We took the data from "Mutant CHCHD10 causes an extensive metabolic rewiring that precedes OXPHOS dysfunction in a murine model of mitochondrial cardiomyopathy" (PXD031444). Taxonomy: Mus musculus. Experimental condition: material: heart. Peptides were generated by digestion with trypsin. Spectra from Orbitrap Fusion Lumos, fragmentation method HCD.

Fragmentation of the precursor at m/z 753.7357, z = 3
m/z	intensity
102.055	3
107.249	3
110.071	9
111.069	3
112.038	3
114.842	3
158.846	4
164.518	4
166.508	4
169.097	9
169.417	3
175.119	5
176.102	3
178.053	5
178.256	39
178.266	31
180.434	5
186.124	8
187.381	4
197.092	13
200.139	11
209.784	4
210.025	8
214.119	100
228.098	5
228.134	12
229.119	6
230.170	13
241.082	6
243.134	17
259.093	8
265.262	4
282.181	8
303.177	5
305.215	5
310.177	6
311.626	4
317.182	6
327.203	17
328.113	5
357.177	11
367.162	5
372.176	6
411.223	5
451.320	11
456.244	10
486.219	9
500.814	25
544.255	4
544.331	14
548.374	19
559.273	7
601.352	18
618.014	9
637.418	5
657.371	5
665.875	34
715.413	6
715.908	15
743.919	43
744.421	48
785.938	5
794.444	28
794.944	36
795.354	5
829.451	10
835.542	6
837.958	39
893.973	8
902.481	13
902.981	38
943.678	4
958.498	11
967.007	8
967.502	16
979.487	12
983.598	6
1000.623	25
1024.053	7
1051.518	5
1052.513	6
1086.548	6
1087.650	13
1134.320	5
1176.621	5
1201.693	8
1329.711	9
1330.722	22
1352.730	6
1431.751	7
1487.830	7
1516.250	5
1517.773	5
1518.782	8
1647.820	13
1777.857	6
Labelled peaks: 451.320 = y1, 548.374 = y2, 1000.623 = y7, 500.814 = y7²⁺, 1087.650 = y8, 544.331 = y8²⁺, 1201.693 = y9, 601.352 = y9²⁺, 665.875 = y10²⁺, 715.413 = y11²⁺, 743.919 = y12²⁺, 794.444 = y13²⁺, 837.958 = y14²⁺, 902.481 = y15²⁺, 967.007 = y16²⁺, 214.119 = b2, 327.203 = b3, 456.244 = b4, 983.598 = y7-NH3, 829.451 = y14-NH3²⁺, 893.973 = y15-NH3²⁺, 197.092 = b2-NH3, 310.177 = b3-NH3, 186.124 = a2, 169.097 = int. PA, 200.139 = int. NL-CO, 228.134 = int. NL, 229.119 = int. VE, 241.082 = int. EE-H2O, 243.134 = int. LE, 259.093 = int. EE, 357.177 = int. NLE, 372.176 = int. LEE, 486.219 = int. NLEE, 102.055 = imm. E, 305.215 = intact tag, 744.421 = y12²⁺ 13C, 794.944 = y13²⁺ 13C, 967.502 = y16²⁺ 13C
Best hit: VNLEESTGVENSPAGARPK[+304.2071]
Conf.: 99%
Alternatives: none
Protein: Sec1 family domain-containing protein 1 (Scfd1, Q8BRF7) | Protein positions: 289-307 | Precursor neutral mass: 2258.185 Da